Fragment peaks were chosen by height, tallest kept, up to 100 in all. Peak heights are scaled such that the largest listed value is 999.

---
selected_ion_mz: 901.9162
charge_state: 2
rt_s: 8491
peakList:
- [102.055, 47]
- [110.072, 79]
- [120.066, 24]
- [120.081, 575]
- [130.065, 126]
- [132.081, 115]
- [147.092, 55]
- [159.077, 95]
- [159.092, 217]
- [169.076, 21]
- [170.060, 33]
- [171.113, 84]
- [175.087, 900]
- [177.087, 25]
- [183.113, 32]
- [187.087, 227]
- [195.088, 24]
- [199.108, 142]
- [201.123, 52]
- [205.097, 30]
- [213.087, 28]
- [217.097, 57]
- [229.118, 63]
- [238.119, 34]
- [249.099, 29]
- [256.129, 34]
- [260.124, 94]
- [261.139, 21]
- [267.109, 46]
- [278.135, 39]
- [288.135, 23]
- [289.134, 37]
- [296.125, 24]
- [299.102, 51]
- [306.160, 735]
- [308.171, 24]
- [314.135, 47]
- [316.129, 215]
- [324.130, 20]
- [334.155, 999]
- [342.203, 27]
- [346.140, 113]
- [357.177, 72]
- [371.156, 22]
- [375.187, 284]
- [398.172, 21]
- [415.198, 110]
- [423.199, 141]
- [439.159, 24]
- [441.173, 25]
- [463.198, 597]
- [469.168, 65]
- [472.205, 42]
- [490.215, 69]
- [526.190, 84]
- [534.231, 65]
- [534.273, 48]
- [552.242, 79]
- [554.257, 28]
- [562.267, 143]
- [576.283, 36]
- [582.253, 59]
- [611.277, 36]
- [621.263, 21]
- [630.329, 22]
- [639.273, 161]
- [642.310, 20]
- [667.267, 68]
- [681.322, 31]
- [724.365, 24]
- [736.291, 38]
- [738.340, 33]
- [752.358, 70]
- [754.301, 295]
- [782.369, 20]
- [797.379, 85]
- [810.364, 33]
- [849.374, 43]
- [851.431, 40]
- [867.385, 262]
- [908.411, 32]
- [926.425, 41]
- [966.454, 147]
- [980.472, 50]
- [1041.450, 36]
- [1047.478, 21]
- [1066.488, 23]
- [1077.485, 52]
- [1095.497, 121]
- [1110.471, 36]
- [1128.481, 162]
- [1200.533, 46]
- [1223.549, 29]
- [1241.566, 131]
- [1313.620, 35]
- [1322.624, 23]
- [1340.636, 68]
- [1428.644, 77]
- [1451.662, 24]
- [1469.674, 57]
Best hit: FWEVISDEHGIDPTGT, near certain
Modifications: none
Calculated monoisotopic mass: 1801.8159 Da
Share of listed intensity explained: 63%
Backbone bonds with an ion: 13 of 15
Precursor neutral mass: 1801.818 Da
Peptide ends: one end was not made by the enzyme
Residues whose order the peaks leave open: F1-W2, H9-G10
Fragment assignments: y1-H2O = 102.055 | imm. H = 110.072 | y1 = 120.066 | imm. F = 120.081 | y2-H2O = 159.077 | imm. W = 159.092 | int(GI) = 171.113 | y2 = 177.087 | int(IS-H2O) = 183.113 | int(HG) = 195.088 | int(PT) = 199.108 | int(IS) = 201.123 | int(DP) = 213.087 | int(EV) = 229.118 | int(PTG-H2O) = 238.119 | int(EH-H2O) = 249.099 | int(PTG) = 256.129 | y3-H2O = 260.124 | int(EH) = 267.109 | y3 = 278.135 | int(WE-CO) = 288.135 | int(DPT-H2O) = 296.125 | a2 = 306.160 | int(HGI) = 308.171 | int(DPT) = 314.135 | int(WE) = 316.129 | int(EHG) = 324.130 | b2 = 334.155 | int(EVI) = 342.203 | y4-H2O = 357.177 | int(DPTG) = 371.156 | y4 = 375.187 | int(WEV) = 415.198 | int(HGID) = 423.199 | int(DEHG) = 439.159 | b3 = 463.198 | int(SDEH) = 469.168 | y5-H2O = 472.205 | y5 = 490.215 | a4 = 534.273 | b4 = 562.267 | y7-H2O = 642.310 | y8 = 797.379 | y9-H2O = 908.411 | y9 = 926.425 | y10 = 1041.450 | y11-H2O = 1110.471 | y11 = 1128.481 | b10 = 1200.533 | y12-H2O = 1223.549 | y12 = 1241.566 | b11 = 1313.620 | y13-H2O = 1322.624 | y13 = 1340.636 | b12 = 1428.644 | y14-H2O = 1451.662 | y14 = 1469.674

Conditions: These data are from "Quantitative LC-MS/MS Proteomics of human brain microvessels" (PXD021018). Organism(s): Homo sapiens. The enzyme used for digestion was trypsin. Mass spectrometer Q Exactive HF, fragmentation HCD.